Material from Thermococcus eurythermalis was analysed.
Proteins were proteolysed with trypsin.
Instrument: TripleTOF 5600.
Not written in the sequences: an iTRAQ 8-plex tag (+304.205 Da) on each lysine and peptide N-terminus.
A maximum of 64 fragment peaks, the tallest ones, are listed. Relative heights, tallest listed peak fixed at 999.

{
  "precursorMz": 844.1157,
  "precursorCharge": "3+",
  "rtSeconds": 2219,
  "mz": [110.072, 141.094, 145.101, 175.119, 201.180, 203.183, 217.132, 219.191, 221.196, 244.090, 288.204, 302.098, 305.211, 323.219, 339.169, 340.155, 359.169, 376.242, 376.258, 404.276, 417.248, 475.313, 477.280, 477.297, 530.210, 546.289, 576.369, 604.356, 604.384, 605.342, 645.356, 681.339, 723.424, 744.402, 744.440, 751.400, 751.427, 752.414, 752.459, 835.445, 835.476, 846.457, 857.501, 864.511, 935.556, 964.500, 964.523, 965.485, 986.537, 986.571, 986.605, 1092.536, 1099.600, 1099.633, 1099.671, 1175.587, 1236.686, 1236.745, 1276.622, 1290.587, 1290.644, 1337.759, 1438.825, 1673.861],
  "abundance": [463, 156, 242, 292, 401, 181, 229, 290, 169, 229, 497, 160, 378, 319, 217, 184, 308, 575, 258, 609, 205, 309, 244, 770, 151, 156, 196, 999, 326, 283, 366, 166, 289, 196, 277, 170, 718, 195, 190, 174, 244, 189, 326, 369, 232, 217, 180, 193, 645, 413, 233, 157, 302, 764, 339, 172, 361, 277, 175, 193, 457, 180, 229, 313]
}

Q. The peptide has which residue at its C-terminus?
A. R = arginine.

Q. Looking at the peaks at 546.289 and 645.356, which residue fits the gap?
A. Between the peaks lies a gap of 99.067, matching valine (V), for which the residue mass is 99.068.

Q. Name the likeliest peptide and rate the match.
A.
1) ATPFNEQTTHIEIVVEEIR (99%)

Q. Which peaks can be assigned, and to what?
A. 110.072 (imm H); 175.119 (y1); 288.204 (y2); 305.211 (tag ion); 359.169 (int PFN); 417.248 (y3); 477.297 (b2); 546.289 (y4); 645.356 (y5); 835.476 (b5); 857.501 (y7); 964.500 (b6); 986.537 (y8); 1099.633 (y9); 1175.587 (b8-H2O); 1236.686 (y10); 1276.622 (b9-H2O); 1337.759 (y11); 1673.861 (b12)